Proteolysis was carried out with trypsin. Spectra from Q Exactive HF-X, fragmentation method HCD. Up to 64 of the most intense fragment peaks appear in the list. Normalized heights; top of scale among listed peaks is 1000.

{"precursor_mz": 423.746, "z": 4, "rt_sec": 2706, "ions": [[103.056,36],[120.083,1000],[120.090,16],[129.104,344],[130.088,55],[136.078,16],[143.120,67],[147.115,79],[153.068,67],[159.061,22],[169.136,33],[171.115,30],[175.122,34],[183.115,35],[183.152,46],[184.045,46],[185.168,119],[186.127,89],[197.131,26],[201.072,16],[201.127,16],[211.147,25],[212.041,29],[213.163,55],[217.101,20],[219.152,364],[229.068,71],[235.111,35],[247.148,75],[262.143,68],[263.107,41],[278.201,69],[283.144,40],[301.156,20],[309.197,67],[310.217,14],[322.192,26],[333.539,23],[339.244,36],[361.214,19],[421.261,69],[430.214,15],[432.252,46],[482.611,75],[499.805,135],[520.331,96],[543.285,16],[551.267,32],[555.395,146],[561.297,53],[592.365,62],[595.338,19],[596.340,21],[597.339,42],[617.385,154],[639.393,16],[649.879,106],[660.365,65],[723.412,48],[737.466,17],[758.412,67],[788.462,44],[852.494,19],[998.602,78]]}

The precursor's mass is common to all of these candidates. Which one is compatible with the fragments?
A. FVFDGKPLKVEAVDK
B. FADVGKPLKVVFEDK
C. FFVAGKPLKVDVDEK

Answer: A, FVFDGKPLKVEAVDK.

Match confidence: 99%
Matched peaks: imm. F 120.083 | y1-H2O 129.104 | y1-NH3 130.088 | int(AV-CO) 143.120 | y1 147.115 | int(AV) 171.115 | int(PL-CO) 183.152 | int(GK) 186.127 | int(PL) 211.147 | a2 219.152 | int(FD-CO) 235.111 | b2 247.148 | y2 262.143 | int(FD) 263.107 | int(DGK) 301.156 | y9^3+ 333.539 | int(KPL) 339.244 | y3 361.214 | y4 432.252 | y13^3+ 482.611 | y9^2+ 499.805 | y5-H2O 543.285 | y5 561.297 | y11^2+ 592.365 | y12^2+ 649.879 | y6 660.365 | y13^2+ 723.412 | y7 788.462 | y9 998.602